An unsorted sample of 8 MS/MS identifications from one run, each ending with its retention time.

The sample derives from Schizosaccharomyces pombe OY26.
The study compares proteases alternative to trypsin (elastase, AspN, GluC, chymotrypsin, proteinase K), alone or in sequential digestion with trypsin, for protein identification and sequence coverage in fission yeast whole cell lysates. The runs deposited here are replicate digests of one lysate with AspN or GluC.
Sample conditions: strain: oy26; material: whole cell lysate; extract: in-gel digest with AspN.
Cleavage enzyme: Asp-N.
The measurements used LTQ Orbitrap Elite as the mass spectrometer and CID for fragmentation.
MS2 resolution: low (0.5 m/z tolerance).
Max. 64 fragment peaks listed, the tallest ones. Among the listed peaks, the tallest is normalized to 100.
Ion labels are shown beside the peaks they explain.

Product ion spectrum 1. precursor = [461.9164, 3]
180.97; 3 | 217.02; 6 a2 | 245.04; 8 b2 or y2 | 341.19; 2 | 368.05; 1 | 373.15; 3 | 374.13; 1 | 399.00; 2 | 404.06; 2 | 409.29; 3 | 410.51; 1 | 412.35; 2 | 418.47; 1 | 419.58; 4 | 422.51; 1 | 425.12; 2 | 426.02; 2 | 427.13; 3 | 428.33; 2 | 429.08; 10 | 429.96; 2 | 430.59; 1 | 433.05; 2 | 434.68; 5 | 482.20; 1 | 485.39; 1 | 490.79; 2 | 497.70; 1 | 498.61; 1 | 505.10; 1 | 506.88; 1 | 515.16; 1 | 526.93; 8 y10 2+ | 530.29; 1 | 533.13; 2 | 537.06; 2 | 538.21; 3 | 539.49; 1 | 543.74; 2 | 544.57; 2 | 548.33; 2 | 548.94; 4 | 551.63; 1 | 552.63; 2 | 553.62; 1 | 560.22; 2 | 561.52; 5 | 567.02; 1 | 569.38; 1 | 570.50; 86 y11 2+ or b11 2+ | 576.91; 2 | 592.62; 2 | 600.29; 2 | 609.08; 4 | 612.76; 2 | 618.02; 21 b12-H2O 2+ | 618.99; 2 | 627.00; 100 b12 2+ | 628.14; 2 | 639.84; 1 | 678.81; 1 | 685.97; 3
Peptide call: DESGQRPRVGGLL
How sure: 99%
Alternatives: n/a
RT: 62.8 min

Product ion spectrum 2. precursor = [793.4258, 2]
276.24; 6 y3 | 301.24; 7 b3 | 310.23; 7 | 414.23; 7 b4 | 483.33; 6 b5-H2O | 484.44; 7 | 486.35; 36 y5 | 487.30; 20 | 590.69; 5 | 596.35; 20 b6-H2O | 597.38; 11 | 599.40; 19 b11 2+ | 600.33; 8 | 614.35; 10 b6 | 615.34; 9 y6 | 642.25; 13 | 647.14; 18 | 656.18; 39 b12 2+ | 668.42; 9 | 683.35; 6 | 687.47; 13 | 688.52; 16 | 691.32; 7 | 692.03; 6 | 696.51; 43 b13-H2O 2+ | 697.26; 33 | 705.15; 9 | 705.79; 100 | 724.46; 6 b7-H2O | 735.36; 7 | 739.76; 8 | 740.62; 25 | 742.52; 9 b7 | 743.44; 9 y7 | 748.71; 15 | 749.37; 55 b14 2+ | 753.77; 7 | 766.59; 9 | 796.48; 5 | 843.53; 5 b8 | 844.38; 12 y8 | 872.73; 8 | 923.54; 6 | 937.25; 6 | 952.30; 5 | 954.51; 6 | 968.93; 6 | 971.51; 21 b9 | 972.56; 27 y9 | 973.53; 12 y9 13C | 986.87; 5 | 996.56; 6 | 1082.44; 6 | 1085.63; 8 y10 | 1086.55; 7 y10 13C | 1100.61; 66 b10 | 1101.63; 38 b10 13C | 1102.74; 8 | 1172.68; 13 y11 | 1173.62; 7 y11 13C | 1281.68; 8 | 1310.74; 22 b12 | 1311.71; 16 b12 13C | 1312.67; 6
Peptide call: DANLSLKTQEPIVSA
How sure: 99%
Alternatives: n/a
RT: 80.0 min

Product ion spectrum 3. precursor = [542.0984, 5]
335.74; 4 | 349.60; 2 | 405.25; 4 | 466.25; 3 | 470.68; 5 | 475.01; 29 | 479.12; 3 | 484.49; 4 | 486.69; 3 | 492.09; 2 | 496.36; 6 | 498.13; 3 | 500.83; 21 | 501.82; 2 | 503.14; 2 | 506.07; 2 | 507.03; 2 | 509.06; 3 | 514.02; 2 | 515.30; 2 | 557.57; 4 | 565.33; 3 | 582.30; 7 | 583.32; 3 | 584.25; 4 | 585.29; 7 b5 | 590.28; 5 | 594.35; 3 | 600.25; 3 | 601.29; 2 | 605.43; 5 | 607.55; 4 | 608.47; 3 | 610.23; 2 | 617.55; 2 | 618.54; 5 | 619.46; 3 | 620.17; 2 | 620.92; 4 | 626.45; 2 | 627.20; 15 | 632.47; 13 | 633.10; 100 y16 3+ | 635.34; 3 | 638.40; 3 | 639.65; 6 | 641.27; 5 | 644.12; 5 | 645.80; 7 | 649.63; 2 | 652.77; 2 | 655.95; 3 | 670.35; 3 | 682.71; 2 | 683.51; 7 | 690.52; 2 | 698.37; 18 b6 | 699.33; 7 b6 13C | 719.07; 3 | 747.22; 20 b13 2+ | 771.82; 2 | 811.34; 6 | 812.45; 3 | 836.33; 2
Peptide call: DRLAELIPEKQAEIKKFRAEHGQ
How sure: 99%
Alternatives: n/a
RT: 64.6 min

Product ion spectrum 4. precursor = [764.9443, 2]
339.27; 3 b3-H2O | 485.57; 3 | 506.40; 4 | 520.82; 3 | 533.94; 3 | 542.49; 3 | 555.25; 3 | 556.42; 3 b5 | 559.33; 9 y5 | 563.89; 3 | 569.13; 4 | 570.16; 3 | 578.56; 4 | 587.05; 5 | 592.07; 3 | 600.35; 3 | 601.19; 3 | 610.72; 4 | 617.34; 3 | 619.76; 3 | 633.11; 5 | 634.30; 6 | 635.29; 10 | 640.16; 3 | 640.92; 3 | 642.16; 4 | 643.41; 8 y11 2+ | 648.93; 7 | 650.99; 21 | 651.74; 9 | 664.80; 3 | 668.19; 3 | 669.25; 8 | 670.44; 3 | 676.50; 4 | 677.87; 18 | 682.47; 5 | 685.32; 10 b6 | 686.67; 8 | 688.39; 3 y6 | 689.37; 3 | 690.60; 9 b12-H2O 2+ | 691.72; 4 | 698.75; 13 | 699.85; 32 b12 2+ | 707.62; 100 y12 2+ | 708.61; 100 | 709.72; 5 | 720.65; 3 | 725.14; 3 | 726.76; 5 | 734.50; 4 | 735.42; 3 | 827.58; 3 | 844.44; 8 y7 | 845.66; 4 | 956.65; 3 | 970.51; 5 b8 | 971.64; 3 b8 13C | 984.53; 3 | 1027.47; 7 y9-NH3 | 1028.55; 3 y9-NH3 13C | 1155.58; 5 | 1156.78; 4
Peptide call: DKLKAERERGITI
How sure: 99%
Alternatives: n/a
RT: 45.4 min

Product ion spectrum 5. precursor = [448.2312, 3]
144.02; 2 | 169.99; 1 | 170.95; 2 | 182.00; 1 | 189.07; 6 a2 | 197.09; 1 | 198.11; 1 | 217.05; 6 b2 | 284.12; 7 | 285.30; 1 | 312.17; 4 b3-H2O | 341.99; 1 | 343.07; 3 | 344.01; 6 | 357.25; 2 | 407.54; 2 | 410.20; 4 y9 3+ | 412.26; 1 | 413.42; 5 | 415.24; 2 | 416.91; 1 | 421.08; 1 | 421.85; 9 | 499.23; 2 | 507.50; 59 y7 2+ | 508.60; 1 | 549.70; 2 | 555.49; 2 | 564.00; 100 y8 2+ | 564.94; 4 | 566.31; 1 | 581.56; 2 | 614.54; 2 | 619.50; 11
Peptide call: DTINWFKQKY
How sure: 99%
Alternatives: n/a
RT: 76.4 min

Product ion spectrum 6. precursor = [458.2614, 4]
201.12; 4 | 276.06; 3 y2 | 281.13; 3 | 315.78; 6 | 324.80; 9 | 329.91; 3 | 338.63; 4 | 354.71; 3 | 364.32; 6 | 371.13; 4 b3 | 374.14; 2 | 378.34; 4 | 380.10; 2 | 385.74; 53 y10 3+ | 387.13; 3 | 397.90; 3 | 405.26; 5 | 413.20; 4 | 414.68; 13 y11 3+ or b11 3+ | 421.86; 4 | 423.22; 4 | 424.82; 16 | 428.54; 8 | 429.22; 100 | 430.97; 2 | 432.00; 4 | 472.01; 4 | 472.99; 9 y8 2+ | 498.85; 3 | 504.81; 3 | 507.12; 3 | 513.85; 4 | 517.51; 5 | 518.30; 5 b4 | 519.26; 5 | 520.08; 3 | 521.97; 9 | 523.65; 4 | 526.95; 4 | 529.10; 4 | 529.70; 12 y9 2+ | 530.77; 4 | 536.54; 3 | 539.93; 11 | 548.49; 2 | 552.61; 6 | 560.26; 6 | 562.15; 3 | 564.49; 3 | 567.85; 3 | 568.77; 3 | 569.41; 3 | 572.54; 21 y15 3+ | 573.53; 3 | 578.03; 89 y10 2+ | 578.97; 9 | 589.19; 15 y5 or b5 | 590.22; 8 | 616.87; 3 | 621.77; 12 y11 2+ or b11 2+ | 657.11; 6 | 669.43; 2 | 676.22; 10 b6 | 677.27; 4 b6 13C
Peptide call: DRVFASPLARKLAEEK
How sure: 99%
Alternatives: n/a
RT: 59.5 min

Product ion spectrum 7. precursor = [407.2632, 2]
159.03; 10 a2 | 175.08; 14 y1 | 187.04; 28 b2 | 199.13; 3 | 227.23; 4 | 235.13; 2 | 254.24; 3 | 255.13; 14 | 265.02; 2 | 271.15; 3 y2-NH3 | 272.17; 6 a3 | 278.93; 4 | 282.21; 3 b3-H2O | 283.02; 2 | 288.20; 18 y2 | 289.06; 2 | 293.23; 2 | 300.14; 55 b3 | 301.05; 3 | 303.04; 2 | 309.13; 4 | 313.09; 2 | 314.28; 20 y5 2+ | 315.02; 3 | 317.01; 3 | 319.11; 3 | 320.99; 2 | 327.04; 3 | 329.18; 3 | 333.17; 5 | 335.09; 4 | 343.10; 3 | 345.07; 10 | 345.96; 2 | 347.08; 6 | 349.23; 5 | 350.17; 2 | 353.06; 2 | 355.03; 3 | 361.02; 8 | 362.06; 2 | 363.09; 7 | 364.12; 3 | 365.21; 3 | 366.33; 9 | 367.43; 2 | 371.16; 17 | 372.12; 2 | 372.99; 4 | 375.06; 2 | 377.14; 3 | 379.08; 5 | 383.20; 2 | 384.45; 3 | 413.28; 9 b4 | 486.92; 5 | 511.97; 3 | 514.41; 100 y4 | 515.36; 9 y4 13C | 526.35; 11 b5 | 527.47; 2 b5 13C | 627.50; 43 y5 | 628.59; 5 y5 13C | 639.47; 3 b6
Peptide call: DALLLIR
How sure: 85%
Alternatives: DALLLLR 15%
RT: 88.6 min

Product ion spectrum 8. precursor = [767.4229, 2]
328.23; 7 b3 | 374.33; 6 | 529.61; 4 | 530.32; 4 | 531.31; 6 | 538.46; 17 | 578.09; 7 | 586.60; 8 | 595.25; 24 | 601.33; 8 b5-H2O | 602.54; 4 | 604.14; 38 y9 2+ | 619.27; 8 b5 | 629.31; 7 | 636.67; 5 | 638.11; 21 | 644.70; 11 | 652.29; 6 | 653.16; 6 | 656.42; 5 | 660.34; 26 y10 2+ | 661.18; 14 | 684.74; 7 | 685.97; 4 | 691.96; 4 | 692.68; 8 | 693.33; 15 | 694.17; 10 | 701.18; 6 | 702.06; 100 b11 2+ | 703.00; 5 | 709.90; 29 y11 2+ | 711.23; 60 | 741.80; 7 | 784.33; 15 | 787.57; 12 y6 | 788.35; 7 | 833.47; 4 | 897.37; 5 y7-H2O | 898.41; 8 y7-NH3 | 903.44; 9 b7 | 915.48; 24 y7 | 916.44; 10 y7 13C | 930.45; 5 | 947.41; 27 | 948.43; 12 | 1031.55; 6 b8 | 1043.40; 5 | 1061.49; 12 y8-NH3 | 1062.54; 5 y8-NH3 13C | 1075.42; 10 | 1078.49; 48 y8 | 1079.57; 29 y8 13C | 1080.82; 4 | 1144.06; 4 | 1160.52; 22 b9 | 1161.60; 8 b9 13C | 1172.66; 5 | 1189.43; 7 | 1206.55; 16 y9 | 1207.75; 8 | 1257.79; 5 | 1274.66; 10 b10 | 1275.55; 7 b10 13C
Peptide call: DVIKYQRQENKL
How sure: 99%
Alternatives: n/a
RT: 47.0 min